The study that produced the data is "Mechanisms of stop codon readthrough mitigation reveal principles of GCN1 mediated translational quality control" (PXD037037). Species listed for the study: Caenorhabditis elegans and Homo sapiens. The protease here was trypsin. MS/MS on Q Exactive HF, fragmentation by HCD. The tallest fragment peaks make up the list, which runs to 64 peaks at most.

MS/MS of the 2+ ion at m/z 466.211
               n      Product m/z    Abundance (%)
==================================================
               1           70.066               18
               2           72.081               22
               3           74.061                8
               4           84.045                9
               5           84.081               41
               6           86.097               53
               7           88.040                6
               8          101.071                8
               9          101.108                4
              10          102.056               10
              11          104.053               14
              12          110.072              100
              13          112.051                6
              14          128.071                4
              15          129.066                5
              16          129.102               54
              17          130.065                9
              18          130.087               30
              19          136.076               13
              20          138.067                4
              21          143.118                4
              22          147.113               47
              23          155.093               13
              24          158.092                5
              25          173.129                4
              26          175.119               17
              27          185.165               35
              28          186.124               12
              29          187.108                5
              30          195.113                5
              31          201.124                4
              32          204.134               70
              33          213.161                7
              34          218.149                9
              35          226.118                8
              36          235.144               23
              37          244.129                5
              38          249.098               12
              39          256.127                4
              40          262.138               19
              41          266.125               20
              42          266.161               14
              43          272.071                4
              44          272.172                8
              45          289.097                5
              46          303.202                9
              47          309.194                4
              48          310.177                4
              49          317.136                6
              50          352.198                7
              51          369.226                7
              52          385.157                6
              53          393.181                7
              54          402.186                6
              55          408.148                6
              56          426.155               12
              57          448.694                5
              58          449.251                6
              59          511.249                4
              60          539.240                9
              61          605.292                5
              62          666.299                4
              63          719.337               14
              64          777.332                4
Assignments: 147.113 -> y1 | 262.138 -> y2 | 393.181 -> y3 | 666.299 -> y5 | 266.125 -> b2 | 426.155 -> b3 | 539.240 -> b4 | 129.102 -> y1-H2O | 130.087 -> y1-NH3 | 244.129 -> y2-H2O | 777.332 -> y6-NH3 | 249.098 -> b2-NH3 | 408.148 -> b3-H2O | 511.249 -> a4 | 84.045 -> Imm-Q-NH3 | 84.081 -> Imm-K-NH3 | 86.097 -> Imm-L/I | 88.040 -> Imm-D | 101.071 -> Imm-Q | 101.108 -> Imm-K | 104.053 -> Imm-M | 110.072 -> Imm-H
Likeliest peptide: HQC(cam)LMDK
Probability correct: 0.99
Also possible: none close
Mods: carbamidomethylation on C3 | Theoretical neutral mass: 930.4052 Da | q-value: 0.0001 | Organism: Caenorhabditis elegans | Measured neutral mass: 930.407 Da